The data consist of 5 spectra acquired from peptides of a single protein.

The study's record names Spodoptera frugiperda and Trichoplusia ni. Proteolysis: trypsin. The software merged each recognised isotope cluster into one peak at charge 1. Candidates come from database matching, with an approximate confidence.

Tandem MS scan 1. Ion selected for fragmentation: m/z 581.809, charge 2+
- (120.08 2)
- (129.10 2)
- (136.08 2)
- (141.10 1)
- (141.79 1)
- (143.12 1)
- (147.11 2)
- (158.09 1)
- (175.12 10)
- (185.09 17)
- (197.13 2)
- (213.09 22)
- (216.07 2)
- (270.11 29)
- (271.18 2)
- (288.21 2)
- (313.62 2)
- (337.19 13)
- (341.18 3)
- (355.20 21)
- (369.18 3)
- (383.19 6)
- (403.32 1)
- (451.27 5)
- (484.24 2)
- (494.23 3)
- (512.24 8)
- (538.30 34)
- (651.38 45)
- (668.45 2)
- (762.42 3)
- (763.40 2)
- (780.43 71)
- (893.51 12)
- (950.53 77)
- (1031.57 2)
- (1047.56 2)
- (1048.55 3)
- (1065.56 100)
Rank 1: PDGLEISYIR
Reliability: 99%
Assigned peaks: 136.08 is Imm-Y; 158.09 is y(1)-NH3; 175.12 is y(1); 185.09 is a(2); 213.09 is b(2); 270.11 is b(3); 271.18 is y(2)-NH3; 288.21 is y(2); 355.20 is a(4); 383.19 is b(4); 451.27 is y(3); 484.24 is a(5); 494.23 is b(5)-H2O; 512.24 is b(5); 538.30 is y(4); 651.38 is y(5); 762.42 is y(6)-H2O; 763.40 is y(6)-NH3; 780.43 is y(6); 893.51 is y(7); 950.53 is y(8); 1065.56 is y(9)

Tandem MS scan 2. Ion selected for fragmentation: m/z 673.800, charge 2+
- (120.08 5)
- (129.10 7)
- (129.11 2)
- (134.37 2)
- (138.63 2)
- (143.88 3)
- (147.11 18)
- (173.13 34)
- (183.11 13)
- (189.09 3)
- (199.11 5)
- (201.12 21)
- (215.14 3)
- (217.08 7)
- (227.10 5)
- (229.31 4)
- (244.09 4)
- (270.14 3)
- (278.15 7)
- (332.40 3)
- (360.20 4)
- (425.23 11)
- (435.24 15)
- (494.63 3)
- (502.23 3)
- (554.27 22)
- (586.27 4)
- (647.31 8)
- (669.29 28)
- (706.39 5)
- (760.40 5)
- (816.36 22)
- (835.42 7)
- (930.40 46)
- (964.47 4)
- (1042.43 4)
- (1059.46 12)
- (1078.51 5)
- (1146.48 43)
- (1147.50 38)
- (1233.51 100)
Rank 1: ISSENFDEFMK
Reliability: 99%
Assigned peaks: 120.08 is Imm-F; 129.10 is y(1)-H2O; 147.11 is y(1); 173.13 is a(2); 183.11 is b(2)-H2O; 189.09 is int. SE-CO; 201.12 is b(2); 217.08 is int. SE; 244.09 is int. EN; 270.14 is b(3)-H2O; 278.15 is y(2); 425.23 is y(3); 554.27 is y(4); 669.29 is y(5); 816.36 is y(6); 930.40 is y(7); 1042.43 is y(8)-NH3; 1059.46 is y(8); 1146.48 is y(9); 1233.51 is y(10)

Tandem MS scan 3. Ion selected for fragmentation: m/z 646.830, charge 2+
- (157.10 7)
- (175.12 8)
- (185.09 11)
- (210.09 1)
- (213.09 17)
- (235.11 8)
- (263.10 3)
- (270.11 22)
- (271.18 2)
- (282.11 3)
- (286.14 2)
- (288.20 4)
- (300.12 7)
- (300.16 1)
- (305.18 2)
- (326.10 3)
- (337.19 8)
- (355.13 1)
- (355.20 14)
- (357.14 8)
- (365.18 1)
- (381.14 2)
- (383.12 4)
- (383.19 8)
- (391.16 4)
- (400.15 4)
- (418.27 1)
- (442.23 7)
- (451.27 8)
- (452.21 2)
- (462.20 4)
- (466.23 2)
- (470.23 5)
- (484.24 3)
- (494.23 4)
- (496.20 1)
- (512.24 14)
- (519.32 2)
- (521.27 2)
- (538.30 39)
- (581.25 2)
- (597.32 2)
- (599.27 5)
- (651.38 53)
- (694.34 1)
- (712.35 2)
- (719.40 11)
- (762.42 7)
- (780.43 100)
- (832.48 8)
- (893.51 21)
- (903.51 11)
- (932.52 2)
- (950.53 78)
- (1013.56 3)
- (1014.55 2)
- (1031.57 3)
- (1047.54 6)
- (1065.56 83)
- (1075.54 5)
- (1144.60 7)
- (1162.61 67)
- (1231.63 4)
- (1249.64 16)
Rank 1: [Carbamyl]-SPDGLEISYIR
Reliability: 85%
Runners-up: another sequence or form - 15%
Assigned peaks: 175.12 is y(1); 185.09 is int. PD-CO; 210.09 is b(2)-H2O; 213.09 is int. PD; 270.11 is int. PDG; 271.18 is y(2)-NH3; 286.14 is int. DGL; 288.20 is y(2); 300.16 is int. GLE; 383.19 is int. PDGL; 400.15 is b(4); 451.27 is y(3); 512.24 is int. PDGLE; 521.27 is y(4)-NH3; 538.30 is y(4); 651.38 is y(5); 762.42 is y(6)-H2O; 780.43 is y(6); 893.51 is y(7); 932.52 is y(8)-H2O; 950.53 is y(8); 1047.54 is y(9)-H2O; 1065.56 is y(9); 1144.60 is y(10)-H2O; 1162.61 is y(10)

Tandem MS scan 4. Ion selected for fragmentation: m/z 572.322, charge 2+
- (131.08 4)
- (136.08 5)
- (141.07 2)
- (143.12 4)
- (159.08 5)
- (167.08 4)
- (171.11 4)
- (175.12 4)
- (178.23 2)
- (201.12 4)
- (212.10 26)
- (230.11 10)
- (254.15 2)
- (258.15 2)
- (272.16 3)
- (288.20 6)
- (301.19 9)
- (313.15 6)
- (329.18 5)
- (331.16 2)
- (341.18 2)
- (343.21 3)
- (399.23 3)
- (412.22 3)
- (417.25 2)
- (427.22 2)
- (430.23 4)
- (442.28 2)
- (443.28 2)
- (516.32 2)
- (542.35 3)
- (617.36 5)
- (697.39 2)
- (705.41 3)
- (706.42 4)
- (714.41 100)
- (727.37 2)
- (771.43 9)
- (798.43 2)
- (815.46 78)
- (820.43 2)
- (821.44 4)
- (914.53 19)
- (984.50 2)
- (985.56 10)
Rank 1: ASAVTPTVELR
Reliability: 99%
Assigned peaks: 131.08 is a(2); 141.07 is b(2)-H2O; 143.12 is int. AV-CO; 159.08 is b(2); 171.11 is int. AV; 175.12 is y(1); 201.12 is int. VT; 212.10 is b(3)-H2O; 230.11 is b(3); 254.15 is int. AVT-H2O; 258.15 is int. SAV; 272.16 is int. AVT; 288.20 is y(2); 301.19 is a(4); 329.18 is b(4); 412.22 is b(5)-H2O; 417.25 is y(3); 427.22 is int. PTVE; 430.23 is b(5); 516.32 is y(4); 617.36 is y(5); 697.39 is y(6)-NH3; 714.41 is y(6); 798.43 is y(7)-NH3; 815.46 is y(7); 914.53 is y(8); 985.56 is y(9)

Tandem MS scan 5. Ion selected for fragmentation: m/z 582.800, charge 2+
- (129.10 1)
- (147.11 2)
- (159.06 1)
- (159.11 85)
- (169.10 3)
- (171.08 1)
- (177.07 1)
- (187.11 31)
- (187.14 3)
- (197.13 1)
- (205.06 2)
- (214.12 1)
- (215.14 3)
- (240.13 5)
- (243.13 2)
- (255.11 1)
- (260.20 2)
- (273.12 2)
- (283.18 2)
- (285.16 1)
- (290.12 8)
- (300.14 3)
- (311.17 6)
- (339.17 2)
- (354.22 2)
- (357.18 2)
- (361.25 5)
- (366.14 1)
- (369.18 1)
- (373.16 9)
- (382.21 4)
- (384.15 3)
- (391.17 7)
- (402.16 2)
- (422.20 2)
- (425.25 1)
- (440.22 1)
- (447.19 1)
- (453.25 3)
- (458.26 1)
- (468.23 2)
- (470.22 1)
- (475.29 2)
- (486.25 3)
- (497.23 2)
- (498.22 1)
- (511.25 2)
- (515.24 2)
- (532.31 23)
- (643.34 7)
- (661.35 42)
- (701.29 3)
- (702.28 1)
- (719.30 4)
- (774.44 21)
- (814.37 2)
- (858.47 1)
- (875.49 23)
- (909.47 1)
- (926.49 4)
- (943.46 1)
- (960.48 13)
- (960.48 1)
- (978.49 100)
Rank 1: SVCTIEGNTLK
Reliability: 99%
Assigned peaks: 129.10 is y(1)-H2O; 147.11 is y(1); 159.11 is a(2); 169.10 is b(2)-H2O; 177.07 is int. CT-CO; 187.11 is b(2); 187.14 is int. TI-CO; 197.13 is int. TI-H2O; 205.06 is int. CT; 215.14 is int. TI; 243.13 is int. IE; 255.11 is int. GNT-H2O; 260.20 is y(2); 273.12 is int. GNT; 290.12 is b(3); 361.25 is y(3); 373.16 is b(4)-H2O; 391.17 is b(4); 402.16 is int. EGNT; 447.19 is int. CTIE; 475.29 is y(4); 532.31 is y(5); 643.34 is y(6)-H2O; 661.35 is y(6); 774.44 is y(7); 875.49 is y(8); 960.48 is y(9)-H2O; 978.49 is y(9)

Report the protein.
Fatty acid-binding protein, muscle (LOC113493519, A0A7E5VGA5, Trichoplusia ni).

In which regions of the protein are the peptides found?
ISSENFDEFMK (11-21), ASAVTPTVELR (33-43), SVCTIEGNTLK (82-92), SPDGLEISYIR (97-107), PDGLEISYIR (98-107).

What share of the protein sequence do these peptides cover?
The peptides include 44 of the 132 residues of the protein (33%).